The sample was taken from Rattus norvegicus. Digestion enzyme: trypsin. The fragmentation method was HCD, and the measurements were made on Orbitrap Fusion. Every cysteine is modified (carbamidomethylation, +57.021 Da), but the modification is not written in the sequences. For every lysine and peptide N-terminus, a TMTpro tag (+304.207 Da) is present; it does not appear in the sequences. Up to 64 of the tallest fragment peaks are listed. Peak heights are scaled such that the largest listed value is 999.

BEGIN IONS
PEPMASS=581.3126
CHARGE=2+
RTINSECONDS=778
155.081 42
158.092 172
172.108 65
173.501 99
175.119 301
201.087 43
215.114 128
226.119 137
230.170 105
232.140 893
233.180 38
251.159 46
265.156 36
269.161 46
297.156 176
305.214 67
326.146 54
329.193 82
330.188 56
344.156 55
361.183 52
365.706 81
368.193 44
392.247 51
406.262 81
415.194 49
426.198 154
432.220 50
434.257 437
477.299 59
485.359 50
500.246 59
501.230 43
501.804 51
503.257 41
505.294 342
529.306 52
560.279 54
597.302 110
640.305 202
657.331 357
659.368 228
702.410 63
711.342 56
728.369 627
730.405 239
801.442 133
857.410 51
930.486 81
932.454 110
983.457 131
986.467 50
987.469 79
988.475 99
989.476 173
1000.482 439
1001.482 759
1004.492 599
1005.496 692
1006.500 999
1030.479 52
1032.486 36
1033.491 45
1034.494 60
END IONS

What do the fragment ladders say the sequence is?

Given a precursor m/z of 581.3126 and a charge of 2+, the neutral mass equals 1160.611 Da.

y series, read from the C-terminus, starting from water plus a proton (19.018):
y1 175.119: +156.101 = R
y2 232.140: +57.021 = G
y3 361.183: +129.043 = E
y4 432.220: +71.037 = A
y5 503.257: +71.037 = A
y6 560.279: +57.022 = G
y7 657.331: +97.052 = P
y8 728.369: +71.038 = A
Remainder from the last y ion to MH+: 433.25 = E with the terminal +304.21

b ions in order from the N-terminus, measured from a proton (1.007):
b1 434.257: +433.250 = E with the terminal +304.21
b2 505.294: +71.037 = A
b4 659.368: +154.074 = a gap (could be G + P, in either order)
b5 730.405: +71.037 = A
b6 801.442: +71.037 = A
b7 930.486: +129.044 = E
MH+ less water exceeds the last b ion by 213.12, corresponding to a gap (could be G + R, or N + V, in either order)

We match the spectrum to EAPGAAEGR, calculated mass 1160.611 Da.

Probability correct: 99%
Annotation: y2+ = 232.140, y8+ = 728.369, b1+ = 434.257, y7+ = 657.331, b2+ = 505.294, y1+ = 175.119, b5+ = 730.405, b4+ = 659.368, y7-NH3+ = 640.305, APGA internal = 297.156, y1-NH3+ = 158.092, PGAAE internal = 426.198, APG internal = 226.119, b6+ = 801.442, y2-NH3+ = 215.114, a1+ = 406.262, b7+ = 930.486, tag ion = 305.214, a5+ = 702.410, a2+ = 477.299, y8-NH3+ = 711.342, y3-NH3+ = 344.156, y6+ = 560.279, y3+ = 361.183, y4+ = 432.220, y4-NH3+ = 415.194, AE internal = 201.087, PG internal = 155.081, y5+ = 503.257